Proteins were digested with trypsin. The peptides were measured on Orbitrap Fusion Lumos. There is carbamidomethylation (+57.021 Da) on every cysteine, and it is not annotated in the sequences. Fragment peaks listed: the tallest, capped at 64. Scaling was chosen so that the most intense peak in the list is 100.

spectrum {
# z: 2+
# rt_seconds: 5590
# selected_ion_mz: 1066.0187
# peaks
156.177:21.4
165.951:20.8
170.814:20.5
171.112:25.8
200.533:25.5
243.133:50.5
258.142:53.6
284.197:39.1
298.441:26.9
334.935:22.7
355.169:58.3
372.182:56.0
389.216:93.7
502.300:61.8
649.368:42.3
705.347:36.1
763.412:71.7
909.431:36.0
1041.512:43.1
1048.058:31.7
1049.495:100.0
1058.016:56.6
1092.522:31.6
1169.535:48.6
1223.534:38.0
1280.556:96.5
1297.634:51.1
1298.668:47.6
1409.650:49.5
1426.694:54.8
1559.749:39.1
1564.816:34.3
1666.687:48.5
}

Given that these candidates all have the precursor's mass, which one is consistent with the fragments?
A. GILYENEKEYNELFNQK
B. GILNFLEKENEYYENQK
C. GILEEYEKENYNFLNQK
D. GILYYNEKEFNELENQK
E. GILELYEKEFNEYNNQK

C, peptide GILEEYEKENYNFLNQK. Compare the matched b and y ions: 4 for A, 3 for B, 8 for C, 3 for D and 3 for E.

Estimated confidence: high, 99%
Matched peaks:
389.22: y3 +NQK
502.30: y4 +L
649.37: y5 +F
763.41: y6 +N
1426.69: y11
171.11: b2 +GI
284.20: b3 +L
705.35: b6 +EEY
258.14: y2-NH3
243.13: LE internal